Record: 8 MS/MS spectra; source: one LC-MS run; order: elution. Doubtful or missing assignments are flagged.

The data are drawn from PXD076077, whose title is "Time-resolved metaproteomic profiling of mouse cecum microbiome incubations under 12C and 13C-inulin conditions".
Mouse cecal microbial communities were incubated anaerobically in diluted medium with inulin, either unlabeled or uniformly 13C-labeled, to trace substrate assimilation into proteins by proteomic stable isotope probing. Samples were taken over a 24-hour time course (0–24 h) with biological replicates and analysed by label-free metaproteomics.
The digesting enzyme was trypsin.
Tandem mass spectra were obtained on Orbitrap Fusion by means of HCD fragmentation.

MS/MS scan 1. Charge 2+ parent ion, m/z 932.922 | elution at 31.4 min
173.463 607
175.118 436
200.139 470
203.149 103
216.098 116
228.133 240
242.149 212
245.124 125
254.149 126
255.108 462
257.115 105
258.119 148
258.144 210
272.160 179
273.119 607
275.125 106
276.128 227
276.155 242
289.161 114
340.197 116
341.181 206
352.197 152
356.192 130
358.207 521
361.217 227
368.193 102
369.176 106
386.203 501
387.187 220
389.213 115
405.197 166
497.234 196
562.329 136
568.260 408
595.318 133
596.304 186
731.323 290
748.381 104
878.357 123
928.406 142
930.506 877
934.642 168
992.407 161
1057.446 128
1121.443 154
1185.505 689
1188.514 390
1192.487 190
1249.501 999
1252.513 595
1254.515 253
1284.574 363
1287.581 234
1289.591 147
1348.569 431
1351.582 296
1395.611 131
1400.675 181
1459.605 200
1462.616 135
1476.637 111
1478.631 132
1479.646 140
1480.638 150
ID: GSNIEIGAENM[Oxidation]YYEEK picked at isotope +2 (0.85)
Theoretical neutral mass: 1861.8040 Da
Backbone bonds with an ion: 9 of 15
Measured neutral mass: 1863.829 Da (M+2 peak)
Interpreted peaks:
173.463 607 unassigned
175.118 436 unassigned
200.139 470 unassigned
203.149 103 unassigned
216.098 116 unassigned
228.133 240 unassigned
242.149 212 internal-IGA
245.124 125 unassigned
254.149 126 unassigned
255.108 462 unassigned
257.115 105 unassigned
258.119 148 unassigned
258.144 210 y2-H2O
272.160 179 unassigned
273.119 607 unassigned
275.125 106 unassigned
276.128 227 unassigned
276.155 242 y2
289.161 114 unassigned
340.197 116 unassigned
341.181 206 unassigned
352.197 152 unassigned
356.192 130 unassigned
358.207 521 unassigned
361.217 227 unassigned
368.193 102 unassigned
369.176 106 unassigned
386.203 501 unassigned
387.187 220 y3-H2O
389.213 115 unassigned
405.197 166 y3
497.234 196 unassigned
562.329 136 unassigned
568.260 408 y4
595.318 133 unassigned
596.304 186 b6-H2O
731.323 290 y5
748.381 104 unassigned
878.357 123 y6
928.406 142 y7-CH4SO
930.506 877 unassigned
934.642 168 unassigned
992.407 161 y7
1057.446 128 y8-CH4SO
1121.443 154 y8
1185.505 689 y10-CH4SO
1188.514 390 unassigned
1192.487 190 y9
1249.501 999 y10
1252.513 595 unassigned
1254.515 253 unassigned
1284.574 363 unassigned
1287.581 234 unassigned
1289.591 147 unassigned
1348.569 431 unassigned
1351.582 296 unassigned
1395.611 131 unassigned
1400.675 181 unassigned
1459.605 200 unassigned
1462.616 135 unassigned
1476.637 111 unassigned
1478.631 132 unassigned
1479.646 140 unassigned
1480.638 150 unassigned

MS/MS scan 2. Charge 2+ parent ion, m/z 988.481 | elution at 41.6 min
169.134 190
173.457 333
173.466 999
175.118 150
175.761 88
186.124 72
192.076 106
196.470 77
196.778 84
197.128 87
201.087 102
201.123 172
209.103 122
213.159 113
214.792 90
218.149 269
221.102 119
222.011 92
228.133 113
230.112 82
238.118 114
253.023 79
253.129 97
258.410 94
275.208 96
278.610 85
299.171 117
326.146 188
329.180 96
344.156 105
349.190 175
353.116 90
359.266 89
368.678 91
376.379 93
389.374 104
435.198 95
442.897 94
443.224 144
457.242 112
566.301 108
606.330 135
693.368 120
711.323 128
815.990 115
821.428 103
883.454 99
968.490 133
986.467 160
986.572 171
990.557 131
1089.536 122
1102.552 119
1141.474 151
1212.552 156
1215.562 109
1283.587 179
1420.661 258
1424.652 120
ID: ANSAIVHAGFDAAQ[Deamidated]GSLM[Oxidation]AK (0.85)
Theoretical neutral mass: 1974.9469 Da
Backbone bonds with an ion: 8 of 19
Measured neutral mass: 1974.947 Da
Interpreted peaks:
169.134 190 unassigned
173.457 333 unassigned
173.466 999 unassigned
175.118 150 unassigned
175.761 88 unassigned
186.124 72 unassigned
192.076 106 unassigned
196.470 77 unassigned
196.778 84 unassigned
197.128 87 unassigned
201.087 102 unassigned
201.123 172 y2-NH3
209.103 122 unassigned
213.159 113 unassigned
214.792 90 unassigned
218.149 269 y2
221.102 119 unassigned
222.011 92 unassigned
228.133 113 unassigned
230.112 82 unassigned
238.118 114 unassigned
253.023 79 unassigned
253.129 97 unassigned
258.410 94 unassigned
275.208 96 unassigned
278.610 85 unassigned
299.171 117 unassigned
326.146 188 b4-H2O
329.180 96 unassigned
344.156 105 b4
349.190 175 unassigned
353.116 90 unassigned
359.266 89 unassigned
368.678 91 unassigned
376.379 93 unassigned
389.374 104 unassigned
435.198 95 unassigned
442.897 94 unassigned
443.224 144 unassigned
457.242 112 b5
566.301 108 unassigned
606.330 135 unassigned
693.368 120 b7
711.323 128 unassigned
815.990 115 unassigned
821.428 103 b9
883.454 99 unassigned
968.490 133 b10
986.467 160 unassigned
986.572 171 unassigned
990.557 131 unassigned
1089.536 122 unassigned
1102.552 119 unassigned
1141.474 151 unassigned
1212.552 156 y12
1215.562 109 unassigned
1283.587 179 y13
1420.661 258 y14
1424.652 120 unassigned

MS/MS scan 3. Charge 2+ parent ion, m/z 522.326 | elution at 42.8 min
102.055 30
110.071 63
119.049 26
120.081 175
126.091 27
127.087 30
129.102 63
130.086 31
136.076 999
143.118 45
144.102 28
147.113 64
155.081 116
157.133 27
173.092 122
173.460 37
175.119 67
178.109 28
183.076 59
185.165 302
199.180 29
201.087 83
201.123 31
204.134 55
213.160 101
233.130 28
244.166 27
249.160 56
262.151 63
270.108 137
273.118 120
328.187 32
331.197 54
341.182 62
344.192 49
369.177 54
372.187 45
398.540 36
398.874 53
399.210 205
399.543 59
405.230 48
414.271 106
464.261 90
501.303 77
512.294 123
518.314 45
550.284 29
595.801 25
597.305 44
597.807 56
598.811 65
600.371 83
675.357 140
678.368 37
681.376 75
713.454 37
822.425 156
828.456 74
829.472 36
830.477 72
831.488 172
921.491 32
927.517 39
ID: IVDLVSPIGK picked at isotope +3 (0.95)
Theoretical neutral mass: 1039.6277 Da
Backbone bonds with an ion: 7 of 9
Measured neutral mass: 1042.637 Da (M+3 peak)
Interpreted peaks:
102.055 30 unassigned
110.071 63 unassigned
119.049 26 unassigned
120.081 175 unassigned
126.091 27 unassigned
127.087 30 unassigned
129.102 63 y1-H2O
130.086 31 y1-NH3
136.076 999 unassigned
143.118 45 unassigned
144.102 28 unassigned
147.113 64 y1
155.081 116 unassigned
157.133 27 unassigned
173.092 122 unassigned
173.460 37 unassigned
175.119 67 unassigned
178.109 28 unassigned
183.076 59 unassigned
185.165 302 a2
199.180 29 unassigned
201.087 83 unassigned
201.123 31 unassigned
204.134 55 y2
213.160 101 b2
233.130 28 unassigned
244.166 27 unassigned
249.160 56 unassigned
262.151 63 unassigned
270.108 137 unassigned
273.118 120 unassigned
328.187 32 b3
331.197 54 unassigned
341.182 62 unassigned
344.192 49 unassigned
369.177 54 unassigned
372.187 45 unassigned
398.540 36 unassigned
398.874 53 unassigned
399.210 205 unassigned
399.543 59 unassigned
405.230 48 unassigned
414.271 106 y4
464.261 90 unassigned
501.303 77 y5
512.294 123 unassigned
518.314 45 unassigned
550.284 29 unassigned
595.801 25 unassigned
597.305 44 unassigned
597.807 56 unassigned
598.811 65 unassigned
600.371 83 y6
675.357 140 unassigned
678.368 37 unassigned
681.376 75 unassigned
713.454 37 y7
822.425 156 unassigned
828.456 74 unassigned
829.472 36 unassigned
830.477 72 unassigned
831.488 172 unassigned
921.491 32 unassigned
927.517 39 unassigned

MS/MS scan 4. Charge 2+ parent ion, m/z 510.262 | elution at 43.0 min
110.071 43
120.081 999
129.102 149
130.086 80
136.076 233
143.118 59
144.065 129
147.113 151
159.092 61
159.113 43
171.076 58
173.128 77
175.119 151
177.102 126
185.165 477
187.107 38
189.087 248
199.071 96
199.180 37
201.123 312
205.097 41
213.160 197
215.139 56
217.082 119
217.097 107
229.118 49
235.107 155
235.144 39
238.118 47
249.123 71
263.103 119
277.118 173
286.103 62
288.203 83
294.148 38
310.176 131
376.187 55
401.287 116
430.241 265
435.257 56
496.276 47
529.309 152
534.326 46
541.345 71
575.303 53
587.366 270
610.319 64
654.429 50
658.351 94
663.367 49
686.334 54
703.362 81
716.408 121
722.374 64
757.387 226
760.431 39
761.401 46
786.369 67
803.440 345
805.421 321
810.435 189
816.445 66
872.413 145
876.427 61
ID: QQGVDINDK picked at isotope +3 (0.15); alternatively SESNKEGLR (0.10)
Measured neutral mass: 1018.509 Da (M+3 peak)
Interpreted peaks for the first candidate:
110.071 43 unassigned
120.081 999 unassigned
129.102 149 y1-H2O
130.086 80 y1-NH3
136.076 233 unassigned
143.118 59 unassigned
144.065 129 unassigned
147.113 151 y1
159.092 61 unassigned
159.113 43 unassigned
171.076 58 unassigned
173.128 77 unassigned
175.119 151 unassigned
177.102 126 unassigned
185.165 477 unassigned
187.107 38 unassigned
189.087 248 unassigned
199.071 96 unassigned
199.180 37 unassigned
201.123 312 unassigned
205.097 41 unassigned
213.160 197 unassigned
215.139 56 unassigned
217.082 119 unassigned
217.097 107 unassigned
229.118 49 unassigned
235.107 155 unassigned
235.144 39 unassigned
238.118 47 unassigned
249.123 71 unassigned
263.103 119 unassigned
277.118 173 unassigned
286.103 62 unassigned
288.203 83 unassigned
294.148 38 unassigned
310.176 131 unassigned
376.187 55 y3
401.287 116 unassigned
430.241 265 unassigned
435.257 56 unassigned
496.276 47 unassigned
529.309 152 unassigned
534.326 46 unassigned
541.345 71 unassigned
575.303 53 unassigned
587.366 270 unassigned
610.319 64 unassigned
654.429 50 unassigned
658.351 94 unassigned
663.367 49 unassigned
686.334 54 y6-NH3
703.362 81 y6
716.408 121 unassigned
722.374 64 unassigned
757.387 226 unassigned
760.431 39 unassigned
761.401 46 unassigned
786.369 67 unassigned
803.440 345 unassigned
805.421 321 unassigned
810.435 189 unassigned
816.445 66 unassigned
872.413 145 unassigned
876.427 61 unassigned

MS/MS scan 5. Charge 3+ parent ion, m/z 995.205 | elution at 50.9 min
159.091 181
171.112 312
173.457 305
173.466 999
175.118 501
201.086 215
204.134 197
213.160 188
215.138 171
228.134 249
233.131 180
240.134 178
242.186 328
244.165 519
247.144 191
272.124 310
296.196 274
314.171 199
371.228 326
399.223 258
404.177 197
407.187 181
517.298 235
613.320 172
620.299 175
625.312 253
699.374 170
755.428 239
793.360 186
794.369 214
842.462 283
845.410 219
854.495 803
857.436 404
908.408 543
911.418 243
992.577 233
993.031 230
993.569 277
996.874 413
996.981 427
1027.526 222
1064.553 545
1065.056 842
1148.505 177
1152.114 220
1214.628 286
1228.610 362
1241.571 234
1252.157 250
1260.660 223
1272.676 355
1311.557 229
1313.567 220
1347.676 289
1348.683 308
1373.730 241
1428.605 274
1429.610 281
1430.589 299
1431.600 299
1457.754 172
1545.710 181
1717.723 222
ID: LKEIAEAVPNEPLVLHGGSGIPQDQIEK picked at isotope +2 (0.90)
Theoretical neutral mass: 2980.5870 Da
Backbone bonds with an ion: 7 of 27
Measured neutral mass: 2982.593 Da (M+2 peak)
Interpreted peaks:
159.091 181 unassigned
171.112 312 unassigned
173.457 305 unassigned
173.466 999 unassigned
175.118 501 unassigned
201.086 215 unassigned
204.134 197 unassigned
213.160 188 unassigned
215.138 171 unassigned
228.134 249 unassigned
233.131 180 unassigned
240.134 178 unassigned
242.186 328 b2
244.165 519 unassigned
247.144 191 unassigned
272.124 310 unassigned
296.196 274 unassigned
314.171 199 unassigned
371.228 326 b3
399.223 258 unassigned
404.177 197 unassigned
407.187 181 unassigned
517.298 235 y4
613.320 172 unassigned
620.299 175 unassigned
625.312 253 unassigned
699.374 170 unassigned
755.428 239 b7
793.360 186 unassigned
794.369 214 unassigned
842.462 283 unassigned
845.410 219 unassigned
854.495 803 b8
857.436 404 y7
908.408 543 unassigned
911.418 243 unassigned
992.577 233 unassigned
993.031 230 unassigned
993.569 277 unassigned
996.874 413 unassigned
996.981 427 unassigned
1027.526 222 unassigned
1064.553 545 y20^2+
1065.056 842 y20^2+ M+1
1148.505 177 unassigned
1152.114 220 unassigned
1214.628 286 unassigned
1228.610 362 y12
1241.571 234 unassigned
1252.157 250 unassigned
1260.660 223 unassigned
1272.676 355 unassigned
1311.557 229 unassigned
1313.567 220 unassigned
1347.676 289 unassigned
1348.683 308 unassigned
1373.730 241 unassigned
1428.605 274 unassigned
1429.610 281 unassigned
1430.589 299 unassigned
1431.600 299 unassigned
1457.754 172 unassigned
1545.710 181 unassigned
1717.723 222 unassigned

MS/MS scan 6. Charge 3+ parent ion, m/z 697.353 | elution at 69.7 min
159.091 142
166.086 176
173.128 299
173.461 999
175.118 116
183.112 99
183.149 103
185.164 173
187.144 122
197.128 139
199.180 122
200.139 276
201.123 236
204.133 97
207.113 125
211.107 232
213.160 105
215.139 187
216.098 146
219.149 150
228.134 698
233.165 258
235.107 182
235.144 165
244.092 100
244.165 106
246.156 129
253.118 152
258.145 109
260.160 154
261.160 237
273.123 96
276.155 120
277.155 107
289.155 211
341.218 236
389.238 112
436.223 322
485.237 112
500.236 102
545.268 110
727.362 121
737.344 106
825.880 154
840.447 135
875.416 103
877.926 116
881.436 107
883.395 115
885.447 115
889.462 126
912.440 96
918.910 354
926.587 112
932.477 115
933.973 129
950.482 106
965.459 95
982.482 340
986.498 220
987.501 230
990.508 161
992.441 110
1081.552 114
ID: unknown
Measured neutral mass: 2089.037 Da

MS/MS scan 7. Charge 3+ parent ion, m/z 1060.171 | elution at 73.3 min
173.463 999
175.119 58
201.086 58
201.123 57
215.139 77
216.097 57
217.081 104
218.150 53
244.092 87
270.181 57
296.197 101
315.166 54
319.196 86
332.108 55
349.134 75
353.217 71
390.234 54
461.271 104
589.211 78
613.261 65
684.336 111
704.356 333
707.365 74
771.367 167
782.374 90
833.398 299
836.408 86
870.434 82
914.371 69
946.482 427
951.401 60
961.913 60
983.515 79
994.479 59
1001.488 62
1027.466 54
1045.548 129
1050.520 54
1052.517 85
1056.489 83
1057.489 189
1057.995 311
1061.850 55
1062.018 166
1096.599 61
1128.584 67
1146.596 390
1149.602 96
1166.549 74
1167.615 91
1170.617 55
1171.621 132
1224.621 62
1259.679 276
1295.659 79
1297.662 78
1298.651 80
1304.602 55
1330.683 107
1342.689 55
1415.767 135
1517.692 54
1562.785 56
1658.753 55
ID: TDDQEFGAYQHN[Deamidated]GGQIGVITVLEGADAATAK picked at isotope +1 (0.80)
Measured neutral mass: 3177.491 Da (M+1 peak)
Interpreted peaks:
173.463 999 unassigned
175.119 58 unassigned
201.086 58 unassigned
201.123 57 y2-NH3
215.139 77 internal-IT
216.097 57 internal-DQ-CO
217.081 104 b2
218.150 53 y2
244.092 87 internal-DQ
270.181 57 internal-IGV
296.197 101 unassigned
315.166 54 y7-H2O^2+
319.196 86 y3
332.108 55 b3
349.134 75 unassigned
353.217 71 unassigned
390.234 54 y4
461.271 104 y5
589.211 78 b5
613.261 65 unassigned
684.336 111 unassigned
704.356 333 y8
707.365 74 unassigned
771.367 167 unassigned
782.374 90 unassigned
833.398 299 y9
836.408 86 unassigned
870.434 82 unassigned
914.371 69 unassigned
946.482 427 y10
951.401 60 b18-NH3^2+
961.913 60 unassigned
983.515 79 unassigned
994.479 59 unassigned
1001.488 62 unassigned
1027.466 54 unassigned
1045.548 129 y11
1050.520 54 unassigned
1052.517 85 unassigned
1056.489 83 unassigned
1057.489 189 unassigned
1057.995 311 unassigned
1061.850 55 unassigned
1062.018 166 unassigned
1096.599 61 unassigned
1128.584 67 y12-H2O
1146.596 390 y12
1149.602 96 unassigned
1166.549 74 unassigned
1167.615 91 unassigned
1170.617 55 unassigned
1171.621 132 unassigned
1224.621 62 unassigned
1259.679 276 y13
1295.659 79 unassigned
1297.662 78 unassigned
1298.651 80 unassigned
1304.602 55 unassigned
1330.683 107 unassigned
1342.689 55 unassigned
1415.767 135 y15
1517.692 54 unassigned
1562.785 56 unassigned
1658.753 55 unassigned

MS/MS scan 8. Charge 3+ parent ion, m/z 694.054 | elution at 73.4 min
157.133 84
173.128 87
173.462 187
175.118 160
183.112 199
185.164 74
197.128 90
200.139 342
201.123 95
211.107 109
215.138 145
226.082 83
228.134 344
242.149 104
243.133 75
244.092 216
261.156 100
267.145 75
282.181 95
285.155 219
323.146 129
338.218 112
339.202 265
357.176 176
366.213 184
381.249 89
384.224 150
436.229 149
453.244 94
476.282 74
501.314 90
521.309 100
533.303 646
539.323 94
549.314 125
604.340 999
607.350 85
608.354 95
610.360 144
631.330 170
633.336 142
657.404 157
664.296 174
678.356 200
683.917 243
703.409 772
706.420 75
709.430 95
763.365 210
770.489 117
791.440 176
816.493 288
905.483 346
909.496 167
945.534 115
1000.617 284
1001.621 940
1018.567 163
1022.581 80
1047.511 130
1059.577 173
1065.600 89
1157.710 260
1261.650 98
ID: NAHIIELNINELVAGTSLR picked at isotope +3 (0.99)
Theoretical neutral mass: 2076.1328 Da
Backbone bonds with an ion: 14 of 18
Measured neutral mass: 2079.140 Da (M+3 peak)
Interpreted peaks:
157.133 84 unassigned
173.128 87 unassigned
173.462 187 unassigned
175.118 160 y1
183.112 199 unassigned
185.164 74 unassigned
197.128 90 unassigned
200.139 342 unassigned
201.123 95 unassigned
211.107 109 unassigned
215.138 145 unassigned
226.082 83 unassigned
228.134 344 internal-VAG
242.149 104 unassigned
243.133 75 unassigned
244.092 216 unassigned
261.156 100 unassigned
267.145 75 unassigned
282.181 95 unassigned
285.155 219 unassigned
323.146 129 b3
338.218 112 unassigned
339.202 265 unassigned
357.176 176 internal-ELN
366.213 184 unassigned
381.249 89 unassigned
384.224 150 unassigned
436.229 149 b4
453.244 94 b8^2+
476.282 74 y4
501.314 90 unassigned
521.309 100 unassigned
533.303 646 y5
539.323 94 unassigned
549.314 125 b5
604.340 999 y6
607.350 85 unassigned
608.354 95 unassigned
610.360 144 unassigned
631.330 170 b11^2+
633.336 142 unassigned
657.404 157 unassigned
664.296 174 unassigned
678.356 200 b6
683.917 243 unassigned
703.409 772 y7
706.420 75 unassigned
709.430 95 unassigned
763.365 210 unassigned
770.489 117 unassigned
791.440 176 b7
816.493 288 y8
905.483 346 b8
909.496 167 unassigned
945.534 115 y9
1000.617 284 unassigned
1001.621 940 unassigned
1018.567 163 b9
1022.581 80 unassigned
1047.511 130 unassigned
1059.577 173 y10
1065.600 89 unassigned
1157.710 260 unassigned
1261.650 98 b11